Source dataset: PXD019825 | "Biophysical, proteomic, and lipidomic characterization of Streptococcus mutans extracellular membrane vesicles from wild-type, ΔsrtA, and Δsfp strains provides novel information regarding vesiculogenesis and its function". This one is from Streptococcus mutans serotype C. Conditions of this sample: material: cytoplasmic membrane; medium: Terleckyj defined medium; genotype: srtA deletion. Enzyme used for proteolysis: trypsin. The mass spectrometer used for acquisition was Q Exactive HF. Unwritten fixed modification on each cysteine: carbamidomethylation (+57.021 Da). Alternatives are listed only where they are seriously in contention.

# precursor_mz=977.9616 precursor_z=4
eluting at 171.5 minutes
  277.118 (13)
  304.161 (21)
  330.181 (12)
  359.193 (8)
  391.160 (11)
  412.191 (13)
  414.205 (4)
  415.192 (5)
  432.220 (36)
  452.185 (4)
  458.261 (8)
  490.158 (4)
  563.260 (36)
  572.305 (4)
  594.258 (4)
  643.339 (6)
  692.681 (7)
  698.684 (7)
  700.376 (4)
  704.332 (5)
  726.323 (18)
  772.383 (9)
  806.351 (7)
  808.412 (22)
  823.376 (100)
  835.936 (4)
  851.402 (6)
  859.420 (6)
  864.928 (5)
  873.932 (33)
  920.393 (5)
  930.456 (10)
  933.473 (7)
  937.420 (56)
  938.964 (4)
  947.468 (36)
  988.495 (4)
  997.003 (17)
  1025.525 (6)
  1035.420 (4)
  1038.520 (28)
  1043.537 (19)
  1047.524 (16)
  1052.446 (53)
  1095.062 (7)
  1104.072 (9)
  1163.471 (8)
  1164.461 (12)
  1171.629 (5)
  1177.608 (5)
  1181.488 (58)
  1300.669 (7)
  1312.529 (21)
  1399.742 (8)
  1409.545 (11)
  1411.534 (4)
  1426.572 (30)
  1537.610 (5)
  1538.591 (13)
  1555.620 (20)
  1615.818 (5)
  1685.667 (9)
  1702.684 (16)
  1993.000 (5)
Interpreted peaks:
277.118	internal FE
304.161	y2
359.193	b3
391.160	internal FEN
412.191	y6 2+
414.205	y3-H2O
415.192	y3-NH3
432.220	y3
458.261	b4
490.158	internal NMED
563.260	y4
572.305	b5
643.339	b6
698.684	b19 3+
700.376	b13 2+
726.323	y5
772.383	b7
806.351	y6-NH3
808.412	b15 2+
823.376	y6
859.420	b8
864.928	b16-H2O 2+
873.932	b16 2+
920.393	y7-NH3
930.456	b9
937.420	y7
947.468	b17 2+
988.495	b18-NH3 2+
997.003	b18 2+
1025.525	b10-H2O
1035.420	y8-NH3
1038.520	b19-H2O 2+
1043.537	b10
1047.524	b19 2+
1052.446	y8
1095.062	b20-H2O 2+
1104.072	b20 2+
1163.471	y9-H2O
1164.461	y9-NH3
1171.629	b11
1177.608	b21 2+
1181.488	y9
1300.669	b12
1312.529	y10
1399.742	b13
1409.545	y11-NH3
1426.572	y11
1537.610	y12-H2O
1538.591	y12-NH3
1555.620	y12
1615.818	b15
1685.667	y13-NH3
1702.684	y13
1993.000	b18
Call: TKEVNAESALKEVTDMFVTLFENMEDNPYMQER
Posterior probability: 0.90
Lower-ranked matches: none found
Molecular formula: C168H262N42O59S3
Monoisotopic mass: 3907.7954 Da
Error: +5.6 ppm
Backbone bonds with an ion: 28 of 32
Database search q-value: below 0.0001
Species: Streptococcus mutans
Precursor neutral mass: 3907.817 Da
Residues whose order the peaks leave open: T1-E3, T14-D15, E32-R33